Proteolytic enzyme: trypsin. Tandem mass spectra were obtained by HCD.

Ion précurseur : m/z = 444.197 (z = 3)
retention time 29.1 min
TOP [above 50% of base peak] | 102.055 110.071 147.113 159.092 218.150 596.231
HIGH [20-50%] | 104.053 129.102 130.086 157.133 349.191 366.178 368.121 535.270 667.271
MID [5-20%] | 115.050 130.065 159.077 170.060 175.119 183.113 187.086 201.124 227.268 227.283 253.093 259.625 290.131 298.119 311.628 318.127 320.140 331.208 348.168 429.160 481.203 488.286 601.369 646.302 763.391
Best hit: DLHDDAEWMAK
Chance of being right: 0.99
PTMs: none; Theoretical neutral mass: 1329.5660 Da; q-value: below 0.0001; Measured neutral mass: 1329.569 Da; Order not fixed by the main ion series: D1-H3
Explained peaks:
- 102.055: E immonium
- 104.053: M immonium
- 110.071: H immonium
- 129.102: y1-H2O
- 130.086: y1-NH3
- 147.113: y1
- 159.092: W immonium
- 201.124: a2
- 218.150: y2
- 253.093: internal HD
- 259.625: y4-NH3²⁺
- 290.131: internal WM-CO
- 318.127: internal WM
- 348.168: b3-H2O
- 349.191: y3
- 366.178: b3
- 368.121: internal HDD
- 481.203: b4
- 535.270: y4
- 596.231: b5
- 646.302: y5-H2O
- 667.271: b6